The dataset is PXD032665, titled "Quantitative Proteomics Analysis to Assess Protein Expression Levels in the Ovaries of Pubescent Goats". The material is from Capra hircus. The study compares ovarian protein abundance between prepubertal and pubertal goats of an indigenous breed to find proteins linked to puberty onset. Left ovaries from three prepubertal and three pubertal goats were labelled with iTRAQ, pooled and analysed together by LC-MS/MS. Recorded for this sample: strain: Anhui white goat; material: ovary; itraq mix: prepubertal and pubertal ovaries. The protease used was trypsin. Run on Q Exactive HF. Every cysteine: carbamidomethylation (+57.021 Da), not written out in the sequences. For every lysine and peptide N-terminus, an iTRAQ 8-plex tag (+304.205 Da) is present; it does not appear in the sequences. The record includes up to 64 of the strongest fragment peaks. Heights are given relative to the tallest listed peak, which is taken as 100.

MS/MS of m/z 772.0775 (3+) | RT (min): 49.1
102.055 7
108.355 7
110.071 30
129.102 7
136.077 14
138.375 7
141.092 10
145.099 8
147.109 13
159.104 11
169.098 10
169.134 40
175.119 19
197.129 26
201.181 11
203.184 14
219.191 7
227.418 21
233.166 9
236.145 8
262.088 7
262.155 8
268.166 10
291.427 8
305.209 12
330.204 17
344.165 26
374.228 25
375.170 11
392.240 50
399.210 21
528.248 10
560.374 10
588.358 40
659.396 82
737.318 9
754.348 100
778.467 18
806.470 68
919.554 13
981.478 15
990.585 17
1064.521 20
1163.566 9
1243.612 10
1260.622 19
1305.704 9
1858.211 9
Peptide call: SPVAFLAPVM[+15.9949]NLPEEHSR, probability 0.99
Modifications: oxidation on M10
Chemical formula: C96[13C]7H164N27[15N]O30S
Calculated mass: 2313.2094 Da
Share of listed intensity explained: 69%
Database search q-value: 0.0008
Residues the ladder does not order: P2-V3, P8-M10, N11-L12, P13-E14
Peak labels: 102.06 imm. E; 110.07 imm. H; 169.10 internal-AP; 169.13 internal-PV-CO; 175.12 y1+; 197.13 internal-PV; 262.16 y2+; 268.17 internal-PVA; 344.17 internal-PVM[+15.9949]; 375.17 internal-M[+15.9949]NL; 392.24 b1+; 399.21 y3+; 528.25 y4+; 560.37 a3+; 588.36 b3+; 659.40 b4+; 737.32 y6-NH3+; 754.35 y6+; 806.47 b5+; 919.55 b6+; 981.48 y8+; 990.59 b7+; 1260.62 y11-CH4SO+